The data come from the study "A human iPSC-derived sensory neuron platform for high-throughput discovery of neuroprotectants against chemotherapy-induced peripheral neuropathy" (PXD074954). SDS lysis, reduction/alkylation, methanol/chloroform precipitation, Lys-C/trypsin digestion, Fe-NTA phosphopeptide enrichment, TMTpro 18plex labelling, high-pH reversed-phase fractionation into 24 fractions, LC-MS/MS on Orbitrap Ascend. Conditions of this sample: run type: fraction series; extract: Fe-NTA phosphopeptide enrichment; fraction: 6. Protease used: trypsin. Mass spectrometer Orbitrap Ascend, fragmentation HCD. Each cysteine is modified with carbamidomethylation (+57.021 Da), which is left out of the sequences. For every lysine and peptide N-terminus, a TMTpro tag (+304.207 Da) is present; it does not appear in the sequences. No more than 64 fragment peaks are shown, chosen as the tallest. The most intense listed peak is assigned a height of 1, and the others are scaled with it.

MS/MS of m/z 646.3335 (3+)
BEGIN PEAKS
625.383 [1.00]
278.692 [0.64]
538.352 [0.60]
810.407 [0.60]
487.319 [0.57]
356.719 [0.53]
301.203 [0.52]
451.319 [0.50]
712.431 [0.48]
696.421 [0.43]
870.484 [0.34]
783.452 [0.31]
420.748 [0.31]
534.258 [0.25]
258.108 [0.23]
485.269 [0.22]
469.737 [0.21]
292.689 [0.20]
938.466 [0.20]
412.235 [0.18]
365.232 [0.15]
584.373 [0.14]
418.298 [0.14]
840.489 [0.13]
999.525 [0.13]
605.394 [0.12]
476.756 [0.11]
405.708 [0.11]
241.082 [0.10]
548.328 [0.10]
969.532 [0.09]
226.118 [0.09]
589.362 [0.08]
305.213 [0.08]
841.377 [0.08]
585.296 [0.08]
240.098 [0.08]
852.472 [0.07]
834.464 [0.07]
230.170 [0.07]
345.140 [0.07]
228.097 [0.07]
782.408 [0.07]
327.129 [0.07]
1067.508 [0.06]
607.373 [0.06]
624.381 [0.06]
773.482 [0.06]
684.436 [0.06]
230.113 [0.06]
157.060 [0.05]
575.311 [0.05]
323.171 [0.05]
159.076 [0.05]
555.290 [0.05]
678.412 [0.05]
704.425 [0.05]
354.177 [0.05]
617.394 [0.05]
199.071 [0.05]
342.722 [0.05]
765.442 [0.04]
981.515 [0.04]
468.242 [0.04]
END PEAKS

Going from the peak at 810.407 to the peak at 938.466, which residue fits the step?
The gap is 128.059, which matches glutamine (Q), residue mass 128.059.

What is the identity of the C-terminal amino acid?
K = lysine.

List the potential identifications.
LS[Phospho]PQQESSASSK
Conf.: near certain, 99%
Other contenders: -

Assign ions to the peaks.
159.076: internal SA, 226.118: internal PQ, 230.113: internal QE-CO, 240.098: internal QE-H2O, 258.108: internal QE, 305.213: cleaved tag, 327.129: internal QES-H2O, 345.140: internal QES, 354.177: internal PQQ, 418.298: b1+, 451.319: y1+, 487.319: b2-H3PO4+, 538.352: y2+, 555.290: y8-H2O++, 584.373: b3-H3PO4+, 585.296: b2+, 607.373: y3-H2O+, 625.383: y3+, 678.412: y4-H2O+, 696.421: y4+, 712.431: b4-H3PO4+, 765.442: y5-H2O+, 782.408: a4+, 783.452: y5+, 810.407: b4+, 840.489: b5-H3PO4+, 852.472: y6-H2O+, 870.484: y6+, 938.466: b5+, 969.532: b6-H3PO4+, 981.515: y7-H2O+, 999.525: y7+, 1067.508: b6+

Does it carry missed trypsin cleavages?
No, none.

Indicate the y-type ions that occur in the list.
y1, y2, y3, y4, y5, y6 and y7.

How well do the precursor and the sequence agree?
m/z (calc) = 646.3339; error = -0.7 ppm.